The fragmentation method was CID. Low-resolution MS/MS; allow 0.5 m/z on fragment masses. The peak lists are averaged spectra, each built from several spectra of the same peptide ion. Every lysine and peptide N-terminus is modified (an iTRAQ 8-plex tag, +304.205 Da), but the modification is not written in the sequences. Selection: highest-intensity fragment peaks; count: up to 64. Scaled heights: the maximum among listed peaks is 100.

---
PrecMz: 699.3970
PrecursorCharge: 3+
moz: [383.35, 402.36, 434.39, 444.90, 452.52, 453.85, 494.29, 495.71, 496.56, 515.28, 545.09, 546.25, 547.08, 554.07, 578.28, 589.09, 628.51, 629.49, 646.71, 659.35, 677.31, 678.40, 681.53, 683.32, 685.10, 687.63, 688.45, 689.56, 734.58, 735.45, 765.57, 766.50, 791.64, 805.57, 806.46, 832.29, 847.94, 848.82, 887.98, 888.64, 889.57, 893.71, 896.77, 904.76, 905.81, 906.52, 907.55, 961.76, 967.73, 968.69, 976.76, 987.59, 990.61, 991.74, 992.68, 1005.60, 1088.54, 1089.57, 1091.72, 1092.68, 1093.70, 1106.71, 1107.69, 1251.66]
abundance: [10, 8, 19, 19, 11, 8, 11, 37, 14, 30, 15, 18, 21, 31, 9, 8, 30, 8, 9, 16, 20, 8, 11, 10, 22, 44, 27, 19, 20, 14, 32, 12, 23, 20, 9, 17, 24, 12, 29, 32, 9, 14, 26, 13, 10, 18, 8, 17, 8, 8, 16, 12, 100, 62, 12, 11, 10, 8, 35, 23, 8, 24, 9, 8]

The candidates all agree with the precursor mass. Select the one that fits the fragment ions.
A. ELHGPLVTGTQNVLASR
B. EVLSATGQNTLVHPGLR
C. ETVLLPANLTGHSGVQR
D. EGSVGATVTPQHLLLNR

Candidate D. b and y ions with a match: 10 for A, 8 for B, 7 for C and 25 for D.

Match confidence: 99%
Annotated peaks:
383.35,y6 2+
402.36,y3
434.39,b1
453.85,b7 2+
495.71,y8 2+
515.28,y4
554.07,b9 2+
628.51,y5
629.49,y5 iso1
646.71,y11 2+
734.58,b5
765.57,y6
766.50,y6 iso1
791.64,b13 2+
805.57,b6
806.46,b6 iso1
832.29,y16 2+
888.64,b7-H2O
889.57,b7-H2O iso1
893.71,y7
904.76,b15 2+
906.52,b7
907.55,b7 iso1
961.76,b16 2+
987.59,b8-H2O
990.61,y8
991.74,y8 iso1
1005.60,b8
1091.72,y9
1092.68,y9 iso1
1106.71,b9
1107.69,b9 iso1